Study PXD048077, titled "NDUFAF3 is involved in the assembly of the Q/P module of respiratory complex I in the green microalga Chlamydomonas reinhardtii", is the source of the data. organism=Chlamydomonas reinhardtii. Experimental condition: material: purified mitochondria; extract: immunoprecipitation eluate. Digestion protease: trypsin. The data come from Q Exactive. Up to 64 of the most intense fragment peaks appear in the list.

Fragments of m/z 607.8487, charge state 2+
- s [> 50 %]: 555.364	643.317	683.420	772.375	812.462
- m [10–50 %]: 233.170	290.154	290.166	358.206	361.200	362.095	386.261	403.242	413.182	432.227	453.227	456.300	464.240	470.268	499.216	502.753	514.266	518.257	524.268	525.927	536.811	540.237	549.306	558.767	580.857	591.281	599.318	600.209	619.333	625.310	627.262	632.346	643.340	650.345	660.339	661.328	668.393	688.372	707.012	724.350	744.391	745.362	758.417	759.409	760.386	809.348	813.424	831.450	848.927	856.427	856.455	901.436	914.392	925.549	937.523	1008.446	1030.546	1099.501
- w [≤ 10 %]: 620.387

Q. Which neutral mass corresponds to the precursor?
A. Computed: 1213.683 Da. Method: (m/z − 1.00728) × 2.

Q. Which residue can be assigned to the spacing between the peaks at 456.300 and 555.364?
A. The step is 99.064; valine (V) has residue mass 99.068 and matches it.

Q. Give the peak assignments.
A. 456.300 = y4+; 555.364 = y5+; 683.420 = y6+; 812.462 = y7+; 925.549 = y8+; 536.811 = y9++; 290.154 = b3+; 403.242 = b4+; 660.339 = b6+; 759.409 = b7+; 514.266 = b5-H2O+; 643.317 = b6-NH3+; 813.424 = b8-NH3+; 632.346 = a6+

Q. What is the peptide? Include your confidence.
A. AAFLEQVAPLR
Confidence: 99%